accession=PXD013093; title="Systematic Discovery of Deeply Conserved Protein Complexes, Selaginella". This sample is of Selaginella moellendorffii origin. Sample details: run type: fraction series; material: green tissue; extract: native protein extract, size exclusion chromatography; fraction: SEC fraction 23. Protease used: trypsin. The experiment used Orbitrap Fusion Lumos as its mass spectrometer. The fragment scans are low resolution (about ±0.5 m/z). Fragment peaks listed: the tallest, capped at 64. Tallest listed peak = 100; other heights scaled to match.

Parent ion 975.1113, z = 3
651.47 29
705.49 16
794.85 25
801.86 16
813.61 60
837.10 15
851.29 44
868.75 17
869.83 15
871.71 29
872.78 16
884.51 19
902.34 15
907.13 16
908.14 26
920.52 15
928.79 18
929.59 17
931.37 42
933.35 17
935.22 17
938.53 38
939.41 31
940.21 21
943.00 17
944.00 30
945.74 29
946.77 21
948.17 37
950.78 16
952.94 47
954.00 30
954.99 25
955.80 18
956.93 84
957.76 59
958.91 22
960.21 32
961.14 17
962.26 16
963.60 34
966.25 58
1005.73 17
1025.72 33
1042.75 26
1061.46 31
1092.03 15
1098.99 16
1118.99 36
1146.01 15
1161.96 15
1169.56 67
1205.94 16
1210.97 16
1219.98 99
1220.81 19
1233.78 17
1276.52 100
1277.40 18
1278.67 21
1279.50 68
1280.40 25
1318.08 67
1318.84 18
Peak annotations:
y6: 705.49
y20+++: 813.61
y15++: 956.93
b17++: 960.21
y16++: 1025.72
y17++: 1061.46
y18++: 1118.99
y20++: 1219.98
y21++: 1276.52
b23++: 1318.08
Ranked matches:
#1 SDAVLTTDAHWYTQTLDHYATQDDR: 99%
Calculated monoisotopic mass: 2922.3056 Da
Precursor mass error: +2.2 ppm
Intensity explained: 29%
Bonds covered: 9 of 24
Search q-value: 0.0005
Measured neutral mass: 2922.312 Da